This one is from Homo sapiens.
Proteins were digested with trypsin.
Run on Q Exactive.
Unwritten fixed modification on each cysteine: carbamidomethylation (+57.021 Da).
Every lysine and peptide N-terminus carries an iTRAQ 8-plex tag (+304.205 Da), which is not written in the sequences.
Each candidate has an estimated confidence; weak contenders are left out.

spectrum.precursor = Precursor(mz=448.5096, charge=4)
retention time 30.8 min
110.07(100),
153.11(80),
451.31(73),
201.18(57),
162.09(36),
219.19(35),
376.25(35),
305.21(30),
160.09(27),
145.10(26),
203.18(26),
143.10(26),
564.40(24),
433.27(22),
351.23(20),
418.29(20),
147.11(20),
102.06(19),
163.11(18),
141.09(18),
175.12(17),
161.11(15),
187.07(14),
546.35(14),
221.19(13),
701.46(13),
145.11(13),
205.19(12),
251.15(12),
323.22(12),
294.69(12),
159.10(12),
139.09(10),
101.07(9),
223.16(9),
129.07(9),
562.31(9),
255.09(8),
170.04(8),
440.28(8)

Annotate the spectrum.
451.31 -> y1, 564.40 -> y2, 701.46 -> y3, 351.23 -> y3^2+, 376.25 -> b1, 433.27 -> b2, 562.31 -> b3, 101.07 -> immonium Q, 102.06 -> immonium E, 110.07 -> immonium H, 305.21 -> cleaved tag

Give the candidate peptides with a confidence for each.
AGEQDATIHLK (99%)